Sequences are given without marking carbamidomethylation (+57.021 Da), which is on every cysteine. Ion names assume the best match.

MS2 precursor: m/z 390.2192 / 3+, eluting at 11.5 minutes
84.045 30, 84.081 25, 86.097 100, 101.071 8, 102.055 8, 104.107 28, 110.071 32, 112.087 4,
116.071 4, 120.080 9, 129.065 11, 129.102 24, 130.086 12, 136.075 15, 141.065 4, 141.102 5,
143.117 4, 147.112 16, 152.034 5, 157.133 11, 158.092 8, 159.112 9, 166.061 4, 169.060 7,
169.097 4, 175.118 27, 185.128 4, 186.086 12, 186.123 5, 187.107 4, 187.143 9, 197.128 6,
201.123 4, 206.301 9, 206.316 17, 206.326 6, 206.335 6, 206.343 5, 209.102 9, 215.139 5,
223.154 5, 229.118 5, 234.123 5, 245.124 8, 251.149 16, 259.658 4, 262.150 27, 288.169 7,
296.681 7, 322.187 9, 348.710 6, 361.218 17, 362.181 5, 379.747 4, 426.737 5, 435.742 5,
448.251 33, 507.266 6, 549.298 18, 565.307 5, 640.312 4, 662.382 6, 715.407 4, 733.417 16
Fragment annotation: y1 = 175.118 | y2 = 262.150 | y3 = 361.218 | y4 = 448.251 | y5 = 549.298 | y6 = 662.382 | y7 = 733.417 | y8^2 = 435.742 | b2 = 186.086 | b5 = 507.266 | y2-NH3 = 245.124 | y7-H2O = 715.407 | y8-H2O^2 = 426.737 | b2-NH3 = 169.060 | a2 = 158.092 | internal-AL-CO = 157.133 | internal-SV-CO = 159.112 | internal-SV-H2O = 169.097 | internal-AL = 185.128 | internal-SV = 187.107 | internal-LT-CO = 187.143 | internal-LT-H2O = 197.128 | internal-HA = 209.102 | internal-LT = 215.139 | internal-LH-CO = 223.154 | internal-LH = 251.149 | internal-LHA = 322.187 | Q-NH3 immonium = 84.045 | L/I immonium = 86.097 | Q immonium = 101.071 | H immonium = 110.071 | R-NH3 immonium = 112.087
Candidates, best first:
#1 GQLHALTSVSR: very high, 99%
Calculated monoisotopic mass: 1167.6360 Da
Mass error: -0.2 ppm
Explained intensity: 62%
Backbone bonds with an ion: 9 of 10
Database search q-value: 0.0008
Protein: Xin actin-binding repeat-containing protein 1 (Xirp1, O70373)
Position in protein: 495-505
Taxon: Mus musculus
Residues the ladder does not order: G1-Q2

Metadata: Biological source: Mus musculus. The sample: treatment: anti-MCCA antibody pull-down. Cleavage enzyme: trypsin. Acquisition: HCD on Q Exactive.